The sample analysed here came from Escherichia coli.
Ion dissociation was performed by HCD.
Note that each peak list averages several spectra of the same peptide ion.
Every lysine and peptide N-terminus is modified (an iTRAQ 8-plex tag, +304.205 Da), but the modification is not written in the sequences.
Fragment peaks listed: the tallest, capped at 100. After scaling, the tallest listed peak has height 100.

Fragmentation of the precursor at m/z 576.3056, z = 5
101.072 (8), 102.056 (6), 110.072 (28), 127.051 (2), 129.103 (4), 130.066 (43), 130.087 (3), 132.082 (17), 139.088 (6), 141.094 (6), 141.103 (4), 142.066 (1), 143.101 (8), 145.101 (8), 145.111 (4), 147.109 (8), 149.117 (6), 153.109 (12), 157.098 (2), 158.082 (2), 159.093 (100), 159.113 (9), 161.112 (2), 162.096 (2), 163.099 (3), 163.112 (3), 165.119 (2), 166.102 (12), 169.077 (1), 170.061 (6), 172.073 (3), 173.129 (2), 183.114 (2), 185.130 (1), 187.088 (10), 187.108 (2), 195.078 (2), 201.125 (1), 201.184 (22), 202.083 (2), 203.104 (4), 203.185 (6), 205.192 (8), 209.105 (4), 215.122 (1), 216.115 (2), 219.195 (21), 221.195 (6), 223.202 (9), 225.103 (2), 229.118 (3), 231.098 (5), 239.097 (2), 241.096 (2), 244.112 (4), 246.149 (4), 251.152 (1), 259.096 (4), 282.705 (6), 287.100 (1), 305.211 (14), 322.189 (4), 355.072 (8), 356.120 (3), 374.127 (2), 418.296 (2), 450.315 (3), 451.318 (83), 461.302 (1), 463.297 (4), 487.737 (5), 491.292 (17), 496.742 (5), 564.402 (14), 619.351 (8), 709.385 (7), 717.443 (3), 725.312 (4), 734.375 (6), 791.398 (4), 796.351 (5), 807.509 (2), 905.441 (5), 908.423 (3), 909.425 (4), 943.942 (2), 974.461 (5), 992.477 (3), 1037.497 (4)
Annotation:
  451.318 y1 +K
  564.402 y2 +L
  282.705 y2++
  807.509 y4 +GW
  491.292 b1 +W
  619.351 b2 +Q
  734.375 b3 +D
  791.398 b4 +G
  905.441 b5 +N
  992.477 b6 +S
  908.423 b13++
  943.942 b14++ +A
  974.461 b6-H2O
  463.297 a1
  159.113 int SV-CO
  172.073 int GN
  173.129 int VT-CO
  183.114 int VT-H2O
  185.130 int AL
  187.108 int SV
  201.125 int VT
  202.083 int NS
  203.104 int TE-CO
  209.105 int HA
  216.115 int GW-CO
  229.118 int DI
  231.098 int TE
  244.112 int GW
  251.152 int IH
  259.096 int EE
  287.100 int DGN
  322.189 int IHA
  374.127 int DGNS
  101.072 imm. Q
  102.056 imm. E
  110.072 imm. H
  159.093 imm. W
  305.211 whole tag
Peptide matches: {"WQDGNSVTEEDIHALAGWLK": "confident, 99%"}
Modifications: only the fixed ones
Chemical formula: C115[13C]14H197N33[15N]2O39
Calculated monoisotopic mass: 2876.4918 Da
Cleavages seen: 11 of 19
Protein's organism: Escherichia coli
Order not fixed by the main ion series: V7-H13, L15-A16, G17-W18